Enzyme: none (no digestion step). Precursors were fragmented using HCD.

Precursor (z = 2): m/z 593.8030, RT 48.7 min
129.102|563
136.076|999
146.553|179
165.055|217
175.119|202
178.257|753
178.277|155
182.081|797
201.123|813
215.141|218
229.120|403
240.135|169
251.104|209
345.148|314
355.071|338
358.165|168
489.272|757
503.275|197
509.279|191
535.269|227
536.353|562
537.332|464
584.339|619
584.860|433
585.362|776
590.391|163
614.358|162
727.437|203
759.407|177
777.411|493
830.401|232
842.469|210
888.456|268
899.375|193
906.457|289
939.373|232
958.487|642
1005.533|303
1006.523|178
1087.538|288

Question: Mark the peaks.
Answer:
imm(Y) 136.08
a2 201.12
y1 182.08
y7 958.49
b2 229.12
y2 345.15
b8 1005.53
y8 1087.54
y6 830.40
y8-H2O++ 535.27
b7 842.47
b6 727.44
b8++ 503.28
internal LED 358.17

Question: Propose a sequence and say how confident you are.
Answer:
  VEKKLEDYY: 0.99

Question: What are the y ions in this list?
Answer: y1, y2, y6, y7 and y8.

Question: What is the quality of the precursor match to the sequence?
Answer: Theory gives m/z 593.8032; the error is then -0.3 ppm.

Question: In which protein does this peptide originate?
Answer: Syntaxin-binding protein 3 (STXBP3, O00186), residues 211 to 219.